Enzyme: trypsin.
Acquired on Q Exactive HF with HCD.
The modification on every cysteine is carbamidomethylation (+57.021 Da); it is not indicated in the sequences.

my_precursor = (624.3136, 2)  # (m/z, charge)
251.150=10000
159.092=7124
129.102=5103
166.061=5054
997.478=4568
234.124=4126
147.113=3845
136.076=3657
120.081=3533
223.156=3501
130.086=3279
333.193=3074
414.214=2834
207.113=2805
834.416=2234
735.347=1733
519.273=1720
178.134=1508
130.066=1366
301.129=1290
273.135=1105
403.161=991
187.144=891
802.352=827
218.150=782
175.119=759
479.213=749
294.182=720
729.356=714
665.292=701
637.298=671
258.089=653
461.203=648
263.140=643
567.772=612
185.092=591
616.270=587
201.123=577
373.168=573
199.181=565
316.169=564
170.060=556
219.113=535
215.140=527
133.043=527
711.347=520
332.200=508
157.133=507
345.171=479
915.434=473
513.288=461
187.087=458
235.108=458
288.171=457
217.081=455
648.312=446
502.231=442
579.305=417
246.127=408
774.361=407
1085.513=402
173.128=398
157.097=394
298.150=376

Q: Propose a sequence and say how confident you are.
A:
1. LHYVSEWWK	0.99

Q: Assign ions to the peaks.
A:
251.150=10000 b2
159.092=7124 imm(W)
129.102=5103 y1-18
166.061=5054 unknown
997.478=4568 y7
234.124=4126 unknown
147.113=3845 y1
136.076=3657 imm(Y)
120.081=3533 unknown
223.156=3501 a2
130.086=3279 y1-17
333.193=3074 y2
414.214=2834 b3
207.113=2805 unknown
834.416=2234 y6
735.347=1733 y5
519.273=1720 y3
178.134=1508 unknown
130.066=1366 unknown
301.129=1290 HY internal
273.135=1105 HY-28 internal
403.161=991 SEW internal
187.144=891 unknown
802.352=827 unknown
218.150=782 unknown
175.119=759 unknown
479.213=749 YVSE internal
294.182=720 unknown
729.356=714 b6
665.292=701 unknown
637.298=671 unknown
258.089=653 unknown
461.203=648 unknown
263.140=643 YV internal
567.772=612 y8^2+
185.092=591 unknown
616.270=587 unknown
201.123=577 unknown
373.168=573 WW internal
199.181=565 unknown
316.169=564 y2-17
170.060=556 unknown
219.113=535 unknown
215.140=527 unknown
133.043=527 unknown
711.347=520 b6-18
332.200=508 unknown
157.133=507 unknown
345.171=479 WW-28 internal
915.434=473 b7
513.288=461 b4
187.087=458 unknown
235.108=458 unknown
288.171=457 unknown
217.081=455 SE internal
648.312=446 y4
502.231=442 VSEW internal
579.305=417 unknown
246.127=408 unknown
774.361=407 unknown
1085.513=402 unknown
173.128=398 unknown
157.097=394 unknown
298.150=376 unknown

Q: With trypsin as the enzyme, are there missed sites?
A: Zero missed sites.